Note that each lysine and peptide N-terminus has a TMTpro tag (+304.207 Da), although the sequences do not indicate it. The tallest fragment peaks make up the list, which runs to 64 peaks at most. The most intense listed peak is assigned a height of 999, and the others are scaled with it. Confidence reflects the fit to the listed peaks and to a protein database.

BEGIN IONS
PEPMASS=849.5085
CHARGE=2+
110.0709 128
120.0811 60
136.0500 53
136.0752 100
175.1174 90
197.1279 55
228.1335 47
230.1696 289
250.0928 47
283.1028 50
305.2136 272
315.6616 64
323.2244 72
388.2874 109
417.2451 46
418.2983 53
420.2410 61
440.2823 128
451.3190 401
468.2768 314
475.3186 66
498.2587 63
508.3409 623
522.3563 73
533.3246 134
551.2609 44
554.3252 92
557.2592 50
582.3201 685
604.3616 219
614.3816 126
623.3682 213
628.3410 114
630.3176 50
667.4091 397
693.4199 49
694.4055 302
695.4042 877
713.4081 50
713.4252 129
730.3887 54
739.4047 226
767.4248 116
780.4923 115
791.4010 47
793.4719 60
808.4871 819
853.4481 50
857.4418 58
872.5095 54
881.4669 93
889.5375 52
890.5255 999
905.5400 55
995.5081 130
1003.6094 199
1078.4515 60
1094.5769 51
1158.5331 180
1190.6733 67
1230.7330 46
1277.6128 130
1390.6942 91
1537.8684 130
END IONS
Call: YNILPVADGK (prob. 99%)
PTMs: only the fixed ones; Elemental formula: C66[13C]14H130N14[15N]4O21; Calculated monoisotopic mass: 1697.0009 Da; Precursor error: +0.9 ppm; Share of listed intensity explained: 65%; Bond coverage: 9 of 9; Protein match: Pregnancy zone protein (Pzp, Q61838); Position in protein: 1348-1357; Species: Mus musculus; Stretches of unproven order: none
Peak assignments: 136.0752 -> Imm-Y, 197.1279 -> int(PV), 228.1335 -> int(NI), 305.2136 -> cleaved tag, 440.2823 -> a1, 451.3190 -> y1, 468.2768 -> b1, 508.3409 -> y2, 554.3252 -> a2, 582.3201 -> b2, 623.3682 -> y3, 667.4091 -> a3, 694.4055 -> y4, 695.4042 -> b3, 780.4923 -> a4, 793.4719 -> y5, 808.4871 -> b4, 872.5095 -> y6-H2O, 890.5255 -> y6, 905.5400 -> b5, 1003.6094 -> y7, 1190.6733 -> b8, 1230.7330 -> y9

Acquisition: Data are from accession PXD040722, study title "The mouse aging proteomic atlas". Source organism: Mus musculus. Recorded for this sample: strain: C57BL/6J; genotype: wild type; mixed in run: ages 6, 15, 24 and 30 months. For digestion, trypsin was used. The measurements were made on Orbitrap Fusion Lumos.